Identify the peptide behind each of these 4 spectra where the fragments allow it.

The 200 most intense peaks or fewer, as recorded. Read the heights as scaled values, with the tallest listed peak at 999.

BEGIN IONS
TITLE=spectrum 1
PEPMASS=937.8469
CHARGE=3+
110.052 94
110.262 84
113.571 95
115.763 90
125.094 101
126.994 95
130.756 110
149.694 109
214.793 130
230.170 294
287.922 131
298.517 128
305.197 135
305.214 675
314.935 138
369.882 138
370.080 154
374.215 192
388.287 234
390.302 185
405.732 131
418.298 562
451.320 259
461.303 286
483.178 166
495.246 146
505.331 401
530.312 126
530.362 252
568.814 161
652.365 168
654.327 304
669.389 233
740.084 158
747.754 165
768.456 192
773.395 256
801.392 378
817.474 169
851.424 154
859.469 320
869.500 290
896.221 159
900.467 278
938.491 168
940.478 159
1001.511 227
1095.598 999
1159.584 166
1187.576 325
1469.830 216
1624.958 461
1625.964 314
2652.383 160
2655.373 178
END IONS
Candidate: [+304.2071]-LSC[+45.9877]FVTGEPK[+304.2071]PETVW[+31.9898]K[+304.2071] (confidence 0.40); else something unlisted (confidence 0.60)
Ions assigned: 1095.598: y6; 305.214: cleaved tag; 418.298: b1; 1624.958: y8; 505.331: b2; 801.392: b4; 1187.576: b8; 1625.964: y8 isotope; 654.327: b3; 869.500: y4; 900.467: b5; 451.320: y1; 773.395: a4; 530.362: internal PK[+304.2071]; 669.389: y2; 1001.511: b6; 768.456: y3; 390.302: a1; 652.365: y2-17; 1159.584: a8

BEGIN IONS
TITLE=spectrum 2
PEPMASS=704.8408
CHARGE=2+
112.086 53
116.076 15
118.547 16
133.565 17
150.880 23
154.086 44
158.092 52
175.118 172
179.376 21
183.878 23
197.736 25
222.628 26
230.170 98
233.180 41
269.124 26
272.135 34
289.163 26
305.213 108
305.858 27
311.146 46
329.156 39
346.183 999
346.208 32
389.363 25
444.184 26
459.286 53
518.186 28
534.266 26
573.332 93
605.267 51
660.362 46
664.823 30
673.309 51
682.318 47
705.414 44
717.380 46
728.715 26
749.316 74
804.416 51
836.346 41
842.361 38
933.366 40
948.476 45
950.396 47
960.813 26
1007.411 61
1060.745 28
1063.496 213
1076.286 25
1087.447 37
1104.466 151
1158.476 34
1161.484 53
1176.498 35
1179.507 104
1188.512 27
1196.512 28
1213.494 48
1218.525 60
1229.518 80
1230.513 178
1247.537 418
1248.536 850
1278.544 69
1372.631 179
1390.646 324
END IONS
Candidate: (+304.21)-PGNSGSGSDGNR (confidence 0.99)
Mods: a TMTpro tag on the N-terminus | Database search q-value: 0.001 | Residues whose order the peaks leave open: G7-S8
Ions assigned: 346.183: y3; 1063.496: b9; 175.118: y1; 305.213: cleaved tag; 573.332: b3; 749.316: y8; 1007.411: y11; 112.086: immonium R-17; 459.286: b2; 158.092: y1-17; 605.267: y6; 804.416: b6; 950.396: y10; 717.380: b5; 660.362: b4; 948.476: b8; 836.346: y9; 933.366: y10-17; 329.156: y3-17; 272.135: y2-17; 289.163: y2; 444.184: y4-17

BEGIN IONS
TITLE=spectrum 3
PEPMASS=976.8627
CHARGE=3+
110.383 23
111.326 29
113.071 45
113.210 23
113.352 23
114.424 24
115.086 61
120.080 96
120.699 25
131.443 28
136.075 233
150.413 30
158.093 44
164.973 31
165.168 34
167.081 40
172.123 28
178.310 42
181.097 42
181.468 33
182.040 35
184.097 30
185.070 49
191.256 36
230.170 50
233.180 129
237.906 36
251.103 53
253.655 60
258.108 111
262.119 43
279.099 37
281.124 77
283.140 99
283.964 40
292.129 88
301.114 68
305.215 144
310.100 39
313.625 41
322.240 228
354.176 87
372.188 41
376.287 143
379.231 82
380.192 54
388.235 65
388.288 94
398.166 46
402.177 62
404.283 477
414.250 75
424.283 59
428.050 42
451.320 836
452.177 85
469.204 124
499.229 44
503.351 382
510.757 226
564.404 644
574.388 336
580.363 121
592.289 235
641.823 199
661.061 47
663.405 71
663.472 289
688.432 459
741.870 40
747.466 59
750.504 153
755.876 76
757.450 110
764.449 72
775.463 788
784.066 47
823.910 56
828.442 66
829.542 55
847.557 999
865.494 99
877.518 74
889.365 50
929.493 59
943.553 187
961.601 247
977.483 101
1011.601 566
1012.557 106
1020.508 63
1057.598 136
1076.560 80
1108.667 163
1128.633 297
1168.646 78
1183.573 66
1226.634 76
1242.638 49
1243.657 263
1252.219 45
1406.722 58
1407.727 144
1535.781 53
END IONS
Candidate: (+304.21)-VVANSPANADYQ(+0.98)ERFNPSVLK(+304.21) (confidence 0.85); else something unlisted (confidence 0.15)
Mods: a TMTpro tag on the N-terminus, deamidation on Q12 and a TMTpro tag on K21 | Residues whose order the peaks leave open: P6-A7, Q12-R14
Ions assigned: 847.557: y5; 451.320: y1; 775.463: b5; 564.404: y2; 404.283: b1; 688.432: b4; 503.351: b2; 574.388: b3; 1128.633: b9; 663.472: y3; 1243.657: b10; 961.601: y6; 136.075: immonium Y; 943.553: b7; 1108.667: y7; 750.504: y4; 305.215: cleaved tag; 376.287: a1; 1057.598: b8; 469.204: internal PANAD; 757.450: b5-18; 283.140: internal PAN; 120.080: immonium F; 354.176: internal PANA; 1226.634: b10-17; 301.114: internal NAD; 424.283: y5^2; 747.466: a5; 1406.722: b11; 829.542: y5-18; 251.103: internal DY-28; 262.119: internal FN; 372.188: internal VANS; 279.099: internal DY

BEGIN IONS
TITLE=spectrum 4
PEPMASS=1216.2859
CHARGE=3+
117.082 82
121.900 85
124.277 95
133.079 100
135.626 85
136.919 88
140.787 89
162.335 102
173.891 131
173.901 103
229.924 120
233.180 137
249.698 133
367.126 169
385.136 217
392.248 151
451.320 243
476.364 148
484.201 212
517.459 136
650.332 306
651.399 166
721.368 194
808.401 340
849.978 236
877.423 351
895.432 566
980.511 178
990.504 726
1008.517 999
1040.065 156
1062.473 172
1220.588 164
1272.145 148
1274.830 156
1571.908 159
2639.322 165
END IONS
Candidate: (+304.21)-SEEASSLPN(+0.98)GDVAGEAEGAAEGTEK(+304.21)AEK(+304.21) (confidence 0.90)
Mods: a TMTpro tag on the N-terminus, deamidation on N9, a TMTpro tag on K25 and a TMTpro tag on K28 | From protein: SH3 domain-binding glutamic acid-rich protein (Sh3bgr, Q9WUZ7) | Protein's organism: Mus musculus | Residues whose order the peaks leave open: P8-N9, G10-E17, G18-K25, A26-E27
Ions assigned: 1008.517: b7; 990.504: b7-18; 895.432: b6; 877.423: b6-18; 808.401: b5; 650.332: b3; 451.320: y1; 849.978: y11^2; 385.136: internal PN(+0.98)GD; 484.201: internal PN(+0.98)GDV; 721.368: b4; 651.399: y3; 2639.322: y21; 1220.588: b9; 392.248: b1

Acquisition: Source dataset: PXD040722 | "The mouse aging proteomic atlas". Source organism: Mus musculus. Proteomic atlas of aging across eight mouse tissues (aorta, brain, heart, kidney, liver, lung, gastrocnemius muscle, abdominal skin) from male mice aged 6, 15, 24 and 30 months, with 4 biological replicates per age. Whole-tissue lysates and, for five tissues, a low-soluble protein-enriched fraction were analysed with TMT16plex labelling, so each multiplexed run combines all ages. Proteins were digested with trypsin. Instrument used: Orbitrap Fusion Lumos.